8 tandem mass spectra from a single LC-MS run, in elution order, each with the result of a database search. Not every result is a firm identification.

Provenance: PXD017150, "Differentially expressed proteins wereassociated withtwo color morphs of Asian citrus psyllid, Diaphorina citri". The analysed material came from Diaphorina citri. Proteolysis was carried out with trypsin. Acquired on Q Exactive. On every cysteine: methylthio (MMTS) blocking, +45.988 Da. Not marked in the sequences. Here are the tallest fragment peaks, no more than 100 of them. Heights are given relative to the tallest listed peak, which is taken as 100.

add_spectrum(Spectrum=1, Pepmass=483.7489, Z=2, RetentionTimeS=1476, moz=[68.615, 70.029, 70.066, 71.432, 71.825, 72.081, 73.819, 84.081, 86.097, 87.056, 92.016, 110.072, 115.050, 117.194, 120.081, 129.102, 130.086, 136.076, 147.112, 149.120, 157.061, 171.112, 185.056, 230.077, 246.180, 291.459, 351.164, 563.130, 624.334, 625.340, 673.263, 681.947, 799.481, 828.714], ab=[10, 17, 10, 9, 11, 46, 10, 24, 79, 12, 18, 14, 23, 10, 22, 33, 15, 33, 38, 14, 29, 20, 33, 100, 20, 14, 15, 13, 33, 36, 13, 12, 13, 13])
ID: unassigned

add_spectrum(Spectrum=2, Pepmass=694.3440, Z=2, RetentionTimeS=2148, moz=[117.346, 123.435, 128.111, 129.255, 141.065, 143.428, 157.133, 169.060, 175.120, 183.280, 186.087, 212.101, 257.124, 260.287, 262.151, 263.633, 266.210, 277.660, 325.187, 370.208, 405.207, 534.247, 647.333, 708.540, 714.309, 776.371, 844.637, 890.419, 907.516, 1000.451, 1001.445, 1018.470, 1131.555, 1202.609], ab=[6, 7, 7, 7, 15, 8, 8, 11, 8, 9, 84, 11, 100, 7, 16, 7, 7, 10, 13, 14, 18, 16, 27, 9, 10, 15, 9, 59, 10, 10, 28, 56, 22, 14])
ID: no reliable match

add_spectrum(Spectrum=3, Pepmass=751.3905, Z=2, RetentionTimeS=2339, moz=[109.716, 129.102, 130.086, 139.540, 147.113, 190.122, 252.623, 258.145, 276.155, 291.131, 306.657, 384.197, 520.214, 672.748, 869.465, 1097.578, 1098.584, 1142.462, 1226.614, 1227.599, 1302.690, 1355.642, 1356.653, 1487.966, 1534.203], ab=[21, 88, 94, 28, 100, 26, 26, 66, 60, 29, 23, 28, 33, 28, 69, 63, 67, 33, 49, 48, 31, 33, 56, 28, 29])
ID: not identified

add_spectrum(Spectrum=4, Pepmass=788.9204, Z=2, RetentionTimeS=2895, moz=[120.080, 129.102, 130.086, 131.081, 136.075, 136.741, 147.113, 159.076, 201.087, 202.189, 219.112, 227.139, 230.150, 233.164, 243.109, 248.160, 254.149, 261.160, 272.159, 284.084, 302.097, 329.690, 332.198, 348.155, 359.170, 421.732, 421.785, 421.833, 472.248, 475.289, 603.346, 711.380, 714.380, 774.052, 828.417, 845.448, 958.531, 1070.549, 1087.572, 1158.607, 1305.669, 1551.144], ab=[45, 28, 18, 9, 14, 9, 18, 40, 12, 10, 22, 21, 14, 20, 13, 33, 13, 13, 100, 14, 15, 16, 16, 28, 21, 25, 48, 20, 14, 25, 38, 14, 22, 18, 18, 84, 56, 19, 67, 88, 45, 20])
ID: no confident match

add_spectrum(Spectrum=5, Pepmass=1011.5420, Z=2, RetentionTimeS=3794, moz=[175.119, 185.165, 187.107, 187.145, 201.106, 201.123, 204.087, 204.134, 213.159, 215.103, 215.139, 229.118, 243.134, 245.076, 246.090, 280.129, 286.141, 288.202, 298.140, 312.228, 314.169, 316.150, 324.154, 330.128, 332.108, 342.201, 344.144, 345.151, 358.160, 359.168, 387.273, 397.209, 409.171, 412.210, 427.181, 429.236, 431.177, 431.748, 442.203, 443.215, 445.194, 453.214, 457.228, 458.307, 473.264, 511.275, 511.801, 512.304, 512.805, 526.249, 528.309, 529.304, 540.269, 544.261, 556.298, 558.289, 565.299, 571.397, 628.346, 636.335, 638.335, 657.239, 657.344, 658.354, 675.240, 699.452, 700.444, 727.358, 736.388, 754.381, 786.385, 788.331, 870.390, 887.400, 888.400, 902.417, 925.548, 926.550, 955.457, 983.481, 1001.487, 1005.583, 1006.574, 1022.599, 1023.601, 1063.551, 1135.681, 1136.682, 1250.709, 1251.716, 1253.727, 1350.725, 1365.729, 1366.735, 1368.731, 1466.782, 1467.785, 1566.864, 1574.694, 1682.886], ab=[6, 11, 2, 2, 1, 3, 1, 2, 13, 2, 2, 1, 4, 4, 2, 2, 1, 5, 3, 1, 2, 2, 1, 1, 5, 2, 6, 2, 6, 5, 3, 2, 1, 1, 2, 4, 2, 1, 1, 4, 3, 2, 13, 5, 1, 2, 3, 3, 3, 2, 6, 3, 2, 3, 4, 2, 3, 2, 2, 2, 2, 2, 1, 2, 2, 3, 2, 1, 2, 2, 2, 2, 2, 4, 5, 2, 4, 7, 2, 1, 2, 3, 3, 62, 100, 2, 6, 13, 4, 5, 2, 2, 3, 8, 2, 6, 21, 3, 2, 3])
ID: none found

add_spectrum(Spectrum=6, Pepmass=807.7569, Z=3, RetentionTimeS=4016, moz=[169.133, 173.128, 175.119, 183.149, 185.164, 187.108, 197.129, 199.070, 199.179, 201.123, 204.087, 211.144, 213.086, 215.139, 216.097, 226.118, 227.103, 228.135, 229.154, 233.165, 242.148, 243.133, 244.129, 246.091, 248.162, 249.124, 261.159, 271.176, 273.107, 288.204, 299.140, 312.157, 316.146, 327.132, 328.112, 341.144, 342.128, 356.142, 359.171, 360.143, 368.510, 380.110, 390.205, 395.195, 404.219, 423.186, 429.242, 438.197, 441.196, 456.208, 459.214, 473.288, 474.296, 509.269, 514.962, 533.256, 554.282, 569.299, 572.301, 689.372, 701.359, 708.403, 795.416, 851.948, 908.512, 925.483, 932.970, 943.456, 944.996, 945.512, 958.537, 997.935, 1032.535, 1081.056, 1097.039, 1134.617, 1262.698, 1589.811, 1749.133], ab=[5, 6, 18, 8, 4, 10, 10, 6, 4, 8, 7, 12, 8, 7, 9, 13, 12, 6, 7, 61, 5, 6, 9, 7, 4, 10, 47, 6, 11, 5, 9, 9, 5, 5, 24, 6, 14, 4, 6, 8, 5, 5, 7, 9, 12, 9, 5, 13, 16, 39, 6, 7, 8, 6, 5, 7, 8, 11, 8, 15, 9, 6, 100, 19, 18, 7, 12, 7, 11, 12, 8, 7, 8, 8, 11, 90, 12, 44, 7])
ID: not identified

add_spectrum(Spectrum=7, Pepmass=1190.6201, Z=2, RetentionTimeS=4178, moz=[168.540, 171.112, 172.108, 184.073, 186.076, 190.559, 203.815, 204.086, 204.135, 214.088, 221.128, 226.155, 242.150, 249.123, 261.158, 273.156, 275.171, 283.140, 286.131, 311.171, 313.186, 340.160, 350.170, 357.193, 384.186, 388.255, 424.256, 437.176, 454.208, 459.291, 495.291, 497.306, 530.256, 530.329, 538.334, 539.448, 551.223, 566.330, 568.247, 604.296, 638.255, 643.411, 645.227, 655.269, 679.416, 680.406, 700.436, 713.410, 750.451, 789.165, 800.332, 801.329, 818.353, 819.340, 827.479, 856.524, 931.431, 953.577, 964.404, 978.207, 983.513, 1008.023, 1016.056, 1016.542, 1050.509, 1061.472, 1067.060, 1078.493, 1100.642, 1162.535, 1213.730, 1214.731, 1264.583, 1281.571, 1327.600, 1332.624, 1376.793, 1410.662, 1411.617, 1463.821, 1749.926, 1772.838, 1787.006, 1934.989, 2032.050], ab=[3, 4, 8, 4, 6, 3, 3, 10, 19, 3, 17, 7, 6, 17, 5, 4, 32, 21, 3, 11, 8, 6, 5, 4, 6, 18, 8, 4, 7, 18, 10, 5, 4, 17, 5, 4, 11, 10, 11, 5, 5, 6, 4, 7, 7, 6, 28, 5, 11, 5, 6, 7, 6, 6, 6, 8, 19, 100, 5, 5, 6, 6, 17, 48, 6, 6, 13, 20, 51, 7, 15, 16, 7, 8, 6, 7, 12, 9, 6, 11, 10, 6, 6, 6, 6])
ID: unidentified

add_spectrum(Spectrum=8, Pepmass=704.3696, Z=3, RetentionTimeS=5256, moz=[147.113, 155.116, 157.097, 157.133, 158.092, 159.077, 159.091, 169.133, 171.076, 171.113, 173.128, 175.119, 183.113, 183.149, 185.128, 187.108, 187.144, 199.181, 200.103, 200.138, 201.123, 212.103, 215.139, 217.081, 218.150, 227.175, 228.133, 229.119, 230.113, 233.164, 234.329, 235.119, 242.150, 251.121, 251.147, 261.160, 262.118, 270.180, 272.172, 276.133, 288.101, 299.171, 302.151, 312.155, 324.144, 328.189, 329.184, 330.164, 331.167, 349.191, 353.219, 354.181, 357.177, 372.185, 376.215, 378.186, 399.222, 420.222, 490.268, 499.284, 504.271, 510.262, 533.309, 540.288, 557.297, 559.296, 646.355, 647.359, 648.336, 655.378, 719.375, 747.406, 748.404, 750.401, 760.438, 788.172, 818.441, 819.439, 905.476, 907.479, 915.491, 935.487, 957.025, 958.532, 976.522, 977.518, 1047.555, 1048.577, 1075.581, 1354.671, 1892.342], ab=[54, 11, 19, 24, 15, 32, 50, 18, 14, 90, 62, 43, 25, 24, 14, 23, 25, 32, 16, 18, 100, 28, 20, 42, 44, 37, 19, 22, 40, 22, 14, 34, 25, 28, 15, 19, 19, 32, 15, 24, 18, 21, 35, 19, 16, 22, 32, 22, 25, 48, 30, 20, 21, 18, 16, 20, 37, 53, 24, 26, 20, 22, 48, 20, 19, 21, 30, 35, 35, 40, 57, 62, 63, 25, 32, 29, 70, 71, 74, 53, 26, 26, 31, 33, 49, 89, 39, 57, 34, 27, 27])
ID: no confident match